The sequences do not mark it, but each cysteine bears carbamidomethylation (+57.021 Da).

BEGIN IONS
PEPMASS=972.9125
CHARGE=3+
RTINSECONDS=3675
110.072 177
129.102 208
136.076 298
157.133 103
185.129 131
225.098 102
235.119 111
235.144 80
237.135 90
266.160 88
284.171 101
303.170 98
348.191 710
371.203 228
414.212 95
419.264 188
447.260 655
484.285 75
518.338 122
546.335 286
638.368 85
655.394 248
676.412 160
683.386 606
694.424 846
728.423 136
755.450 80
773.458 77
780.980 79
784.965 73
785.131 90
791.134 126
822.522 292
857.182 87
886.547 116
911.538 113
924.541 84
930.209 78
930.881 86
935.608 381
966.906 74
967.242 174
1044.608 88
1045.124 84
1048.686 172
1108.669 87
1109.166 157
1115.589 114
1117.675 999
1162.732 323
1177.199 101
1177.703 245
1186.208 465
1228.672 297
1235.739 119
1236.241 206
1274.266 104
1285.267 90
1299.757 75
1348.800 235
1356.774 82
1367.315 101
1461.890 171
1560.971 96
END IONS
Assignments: imm(H) at 110.072, y1-18 at 129.102, imm(Y) at 136.076, a2 at 157.133, b2 at 185.129, int(SH) at 225.098, int(HP) at 235.119, int(VH) at 237.135, y2-18 at 266.160, y2 at 284.171, b3 at 348.191, y3 at 371.203, int(LWN) at 414.212, a4 at 419.264, b4 at 447.260, y4 at 484.285, b5 at 546.335, a6 at 655.394, y6-18 at 676.412, b6 at 683.386, y6 at 694.424, b13^2+ at 728.423, y13^2+ at 780.980, b14^2+ at 784.965, y7 at 822.522, y22^3+ at 857.182, y23^3+ at 911.538, y8 at 935.608, parent-18^3+ at 966.906, parent-17^3+ at 967.242, y9 at 1048.686, y19-18^2+ at 1108.669, y19-17^2+ at 1109.166, b10 at 1115.589, y19^2+ at 1117.675, y10 at 1162.732, y20-18^2+ at 1177.199, y20-17^2+ at 1177.703, y20^2+ at 1186.208, b11 at 1228.672, y21^2+ at 1235.739, y21^2+ M+1 at 1236.241, y22^2+ at 1285.267, y11 at 1348.800, b12 at 1356.774, y12 at 1461.890, y13 at 1560.971
Best candidate: ALYVVHPTSFIKVLWNILKPLISHK
Probability: 99%
Modified residues: none
Theoretical neutral mass: 2915.7153 Da
Precursor mass error: +0.1 ppm
Source protein: Rho GTPase-activating protein 8 (ARHGAP8, P85298)
Organism: Homo sapiens
Order not shown by the fragments: A1-L2, P7-F10, P20-L21, H24-K25

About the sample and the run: The material is from Homo sapiens. Peptides were generated by digestion with trypsin. Dissociation method: HCD.